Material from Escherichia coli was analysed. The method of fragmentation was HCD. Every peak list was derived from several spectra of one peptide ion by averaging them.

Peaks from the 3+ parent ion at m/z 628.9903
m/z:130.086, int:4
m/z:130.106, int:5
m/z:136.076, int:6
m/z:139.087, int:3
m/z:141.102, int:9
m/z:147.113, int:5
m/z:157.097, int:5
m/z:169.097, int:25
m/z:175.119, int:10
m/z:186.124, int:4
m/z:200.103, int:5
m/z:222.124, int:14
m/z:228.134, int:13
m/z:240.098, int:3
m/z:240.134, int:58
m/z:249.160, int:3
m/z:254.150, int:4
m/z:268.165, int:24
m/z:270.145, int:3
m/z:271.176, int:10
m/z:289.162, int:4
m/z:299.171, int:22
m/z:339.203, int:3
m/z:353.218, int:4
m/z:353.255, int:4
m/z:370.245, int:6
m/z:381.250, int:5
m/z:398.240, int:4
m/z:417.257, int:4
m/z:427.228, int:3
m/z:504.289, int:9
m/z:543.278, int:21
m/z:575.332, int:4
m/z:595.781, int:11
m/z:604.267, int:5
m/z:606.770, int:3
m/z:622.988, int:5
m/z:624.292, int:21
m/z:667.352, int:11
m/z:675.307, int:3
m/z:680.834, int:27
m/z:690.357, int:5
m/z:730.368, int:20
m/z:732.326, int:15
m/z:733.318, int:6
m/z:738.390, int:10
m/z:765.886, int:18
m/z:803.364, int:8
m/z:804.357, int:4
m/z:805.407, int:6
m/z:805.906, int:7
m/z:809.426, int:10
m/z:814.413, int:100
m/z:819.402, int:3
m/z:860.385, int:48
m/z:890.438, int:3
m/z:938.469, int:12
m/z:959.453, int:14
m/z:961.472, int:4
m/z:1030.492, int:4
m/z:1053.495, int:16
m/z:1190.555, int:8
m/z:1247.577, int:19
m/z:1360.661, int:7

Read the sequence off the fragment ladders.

A precursor at m/z 628.9903 with charge 3+ means a neutral mass of 1883.949 Da.

y ladder as read from the C-terminus, with water plus a proton (19.018) as the base:
y1 175.119: +156.101 = R
y2 289.162: +114.043 = N
y3 417.257: +128.095 = K
y4 504.289: +87.032 = S
y5 667.352: +163.063 = Y
y6 738.390: +71.038 = A
y7 809.426: +71.036 = A
y8 938.469: +129.043 = E
y9 1053.495: +115.026 = D
y10 1190.555: +137.060 = H
y11 1247.577: +57.022 = G
y12 1360.661: +113.084 = L/I
From the end of the y ladder to the whole peptide (MH+): 524.30 = an unresolved gap

Together the steps give {524.30}LGHDEAAYSKNR, with each open stretch written as its mass. I and L are not distinguished.

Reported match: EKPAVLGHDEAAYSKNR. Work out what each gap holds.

Gap 524.30 -> EKPAV (524.296)
Whole peptide: calculated 1883.949 Da, measured 1883.949.

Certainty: 99%
Matched peaks:
y1: 175.12
y2: 289.16
y3: 417.26
y4: 504.29
y5: 667.35
y6: 738.39
y7: 809.43
y8: 938.47
y9: 1053.50
y10: 1190.56
y10²⁺: 595.78
y11: 1247.58
y11²⁺: 624.29
y12: 1360.66
y12²⁺: 680.83
y13²⁺: 730.37
y14²⁺: 765.89
y15²⁺: 814.41
y15³⁺: 543.28
y15-H2O²⁺: 805.41
y15-NH3²⁺: 805.91
b2-H2O: 240.13
b3-H2O²⁺: 169.10
b5-H2O²⁺: 254.15
b7-H2O²⁺: 339.20
p-H2O³⁺: 622.99
PAV internal: 268.17
PAVL internal: 381.25
PAVLGH internal: 575.33
imm. Y: 136.08